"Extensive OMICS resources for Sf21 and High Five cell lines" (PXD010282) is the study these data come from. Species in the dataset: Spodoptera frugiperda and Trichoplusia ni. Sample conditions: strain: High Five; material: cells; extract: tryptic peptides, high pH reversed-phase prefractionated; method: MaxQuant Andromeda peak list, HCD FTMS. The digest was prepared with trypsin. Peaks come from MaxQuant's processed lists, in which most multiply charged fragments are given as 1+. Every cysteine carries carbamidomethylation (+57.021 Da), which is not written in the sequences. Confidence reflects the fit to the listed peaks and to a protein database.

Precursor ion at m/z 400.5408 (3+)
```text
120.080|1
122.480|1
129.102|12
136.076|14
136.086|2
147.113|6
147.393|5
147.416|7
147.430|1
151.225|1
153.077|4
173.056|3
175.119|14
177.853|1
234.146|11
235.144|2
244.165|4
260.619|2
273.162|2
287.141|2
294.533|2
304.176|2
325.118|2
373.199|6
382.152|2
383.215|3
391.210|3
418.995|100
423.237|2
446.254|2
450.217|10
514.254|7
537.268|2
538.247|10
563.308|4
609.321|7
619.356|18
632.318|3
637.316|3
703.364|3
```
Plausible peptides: {"RFSM[Oxidation]VITDSK": 0.99}
Formula: C51H86N14O17S
Monoisotopic mass: 1198.6016 Da
Precursor error: -0.9 ppm
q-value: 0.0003
Protein match: Peroxiredoxin-5 (LOC113497711, A0A7E5VYL1)
Protein's organism: Trichoplusia ni
Measured neutral mass: 1198.601 Da
Stretches of unproven order: R1-F2, T7-D8
Assignments:
ion	m/z
immonium F	120.08
y(1)-H2O	129.10
y(1)	147.11
y(2)	234.15
b(4)-H2O^2+	260.62
b(2)	304.18
b(3)-H2O	373.20
b(3)	391.21
y(4)	450.22
b(4)	538.25
y(5)	563.31
a(5)	609.32
b(5)	637.32